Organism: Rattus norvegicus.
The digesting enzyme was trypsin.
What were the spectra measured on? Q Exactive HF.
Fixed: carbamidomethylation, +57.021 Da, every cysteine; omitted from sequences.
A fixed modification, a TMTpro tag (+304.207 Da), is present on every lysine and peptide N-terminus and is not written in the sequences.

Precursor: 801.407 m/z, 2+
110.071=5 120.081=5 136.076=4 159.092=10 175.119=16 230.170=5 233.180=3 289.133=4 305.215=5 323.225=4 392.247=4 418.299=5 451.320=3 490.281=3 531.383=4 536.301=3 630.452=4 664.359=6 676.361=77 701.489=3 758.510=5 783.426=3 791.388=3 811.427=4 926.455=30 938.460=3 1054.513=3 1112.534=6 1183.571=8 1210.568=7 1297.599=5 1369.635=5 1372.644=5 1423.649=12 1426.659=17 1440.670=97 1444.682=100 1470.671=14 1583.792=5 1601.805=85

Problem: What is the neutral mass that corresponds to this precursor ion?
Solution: 1600.799 Da. Working: subtract the proton mass 1.00728 from the m/z, then multiply by 2.

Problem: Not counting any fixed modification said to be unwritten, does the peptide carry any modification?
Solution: No, none.

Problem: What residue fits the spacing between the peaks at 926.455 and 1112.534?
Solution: Delta = 186.079; match: tryptophan (W) (residue mass 186.079).

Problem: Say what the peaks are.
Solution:
mz,ion
175.119,y1 +R
490.281,y4 +ALM
676.361,y5 +W
791.388,y6 +D
938.460,y7 +F
1210.568,y10 +GSQ
392.247,b1 +S
536.301,b3 +GS
664.359,b4 +Q
811.427,b5 +F
926.455,b6 +D
1112.534,b7 +W
1183.571,b8 +A
289.133,y2-NH3
1601.805,precursor
120.081,immonium F
159.092,immonium W
305.215,intact tag

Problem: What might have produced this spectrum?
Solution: SGSQFDWALMR 0.99

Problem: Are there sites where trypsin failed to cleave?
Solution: The peptide contains none.